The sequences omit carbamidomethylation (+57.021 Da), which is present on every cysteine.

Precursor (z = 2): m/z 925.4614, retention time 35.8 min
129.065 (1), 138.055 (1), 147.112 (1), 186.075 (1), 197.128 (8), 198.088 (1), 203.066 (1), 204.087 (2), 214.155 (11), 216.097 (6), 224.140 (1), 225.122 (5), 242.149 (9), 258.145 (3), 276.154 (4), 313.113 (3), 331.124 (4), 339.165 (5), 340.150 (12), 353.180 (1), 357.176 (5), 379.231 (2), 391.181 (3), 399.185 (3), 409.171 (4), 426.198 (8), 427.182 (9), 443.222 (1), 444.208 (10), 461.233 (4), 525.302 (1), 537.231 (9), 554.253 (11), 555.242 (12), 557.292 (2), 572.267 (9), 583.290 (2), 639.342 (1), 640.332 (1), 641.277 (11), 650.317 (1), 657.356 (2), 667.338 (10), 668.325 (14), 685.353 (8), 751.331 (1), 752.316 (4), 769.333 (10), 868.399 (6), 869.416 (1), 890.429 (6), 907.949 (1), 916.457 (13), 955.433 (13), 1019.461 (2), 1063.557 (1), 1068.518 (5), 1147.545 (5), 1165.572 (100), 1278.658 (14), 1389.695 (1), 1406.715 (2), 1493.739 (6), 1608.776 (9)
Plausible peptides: {"QLDSQLPLSVQSYDEK": "99%"}
Mods: none
Formula: C80H128N20O30
Matched intensity: 83%
Cleavages seen: 13 of 15
Protein match: NADH dehydrogenase [ubiquinone] 1 alpha subcomplex subunit 10, mitochondrial (NEZAVI_LOCUS2606, A0A9P0E4N9)
Taxon: Nezara viridula
Peak identities:
| m/z | ion |
|---|---|
| 147.112 | y1 |
| 198.088 | SQ-H2O internal |
| 203.066 | DS internal |
| 214.155 | a2 |
| 216.097 | SQ internal |
| 224.140 | b2-H2O |
| 225.122 | b2-NH3 |
| 242.149 | b2 |
| 258.145 | y2-H2O |
| 276.154 | y2 |
| 313.113 | DSQ-H2O internal |
| 331.124 | DSQ internal |
| 339.165 | b3-H2O |
| 340.150 | b3-NH3 |
| 357.176 | b3 |
| 391.181 | y3 |
| 426.198 | b4-H2O |
| 427.182 | b4-NH3 |
| 444.208 | b4 |
| 525.302 | PLSVQ internal |
| 555.242 | b5-NH3 |
| 572.267 | b5 |
| 583.290 | y10++ |
| 641.277 | y5 |
| 657.356 | a6 |
| 667.338 | b6-H2O |
| 668.325 | b6-NH3 |
| 685.353 | b6 |
| 751.331 | y6-H2O |
| 769.333 | y6 |
| 868.399 | y7 |
| 916.457 | p-H2O++ |
| 955.433 | y8 |
| 1068.518 | y9 |
| 1165.572 | y10 |
| 1278.658 | y11 |
| 1389.695 | y12-NH3 |
| 1406.715 | y12 |
| 1493.739 | y13 |
| 1608.776 | y14 |

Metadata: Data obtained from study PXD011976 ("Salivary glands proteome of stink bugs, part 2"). The analysed material came from Nezara viridula. Experimental condition: material: salivary glands; sex and stage: mature female; extract: soluble protein extract, trypsin digest. The protein sample was treated with trypsin for digestion. Data were collected on Q Exactive Plus.